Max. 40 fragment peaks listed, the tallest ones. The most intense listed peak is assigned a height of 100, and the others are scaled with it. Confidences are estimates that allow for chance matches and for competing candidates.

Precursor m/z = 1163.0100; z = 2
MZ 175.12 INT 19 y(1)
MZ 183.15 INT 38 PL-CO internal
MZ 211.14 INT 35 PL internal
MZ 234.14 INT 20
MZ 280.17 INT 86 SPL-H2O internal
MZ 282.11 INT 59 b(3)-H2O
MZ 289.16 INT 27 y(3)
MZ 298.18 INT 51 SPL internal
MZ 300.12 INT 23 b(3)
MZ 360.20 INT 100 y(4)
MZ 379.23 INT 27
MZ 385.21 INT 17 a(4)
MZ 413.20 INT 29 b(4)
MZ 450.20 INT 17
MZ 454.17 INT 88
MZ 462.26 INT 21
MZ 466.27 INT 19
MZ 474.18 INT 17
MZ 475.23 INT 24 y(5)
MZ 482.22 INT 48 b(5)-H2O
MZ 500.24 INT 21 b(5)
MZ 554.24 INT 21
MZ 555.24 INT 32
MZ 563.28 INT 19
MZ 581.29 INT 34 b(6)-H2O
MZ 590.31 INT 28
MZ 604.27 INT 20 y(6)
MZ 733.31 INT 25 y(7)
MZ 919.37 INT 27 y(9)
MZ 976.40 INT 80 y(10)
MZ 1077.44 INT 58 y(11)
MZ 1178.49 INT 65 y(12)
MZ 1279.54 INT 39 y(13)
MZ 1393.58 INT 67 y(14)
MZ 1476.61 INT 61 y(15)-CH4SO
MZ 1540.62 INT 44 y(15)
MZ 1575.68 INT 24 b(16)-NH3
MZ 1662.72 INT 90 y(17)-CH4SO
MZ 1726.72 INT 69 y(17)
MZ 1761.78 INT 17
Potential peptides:
  DSPLSVSVM[Oxidation]NTTTGGEEEDAGGR	0.99
Mods: oxidation on M9
Intensity explained: 80%
Bond coverage: 17 of 22
Precursor neutral mass: 2324.005 Da

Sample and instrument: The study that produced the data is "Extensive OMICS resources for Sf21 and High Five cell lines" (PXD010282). Species listed for the study: Spodoptera frugiperda and Trichoplusia ni. The sample: strain: Sf21; material: cells; extract: tryptic peptides, high pH reversed-phase prefractionated; method: MaxQuant Andromeda peak list, HCD FTMS. Proteolysis was carried out with trypsin. Where isotope peaks gave a fragment's charge, it was converted to its singly charged m/z.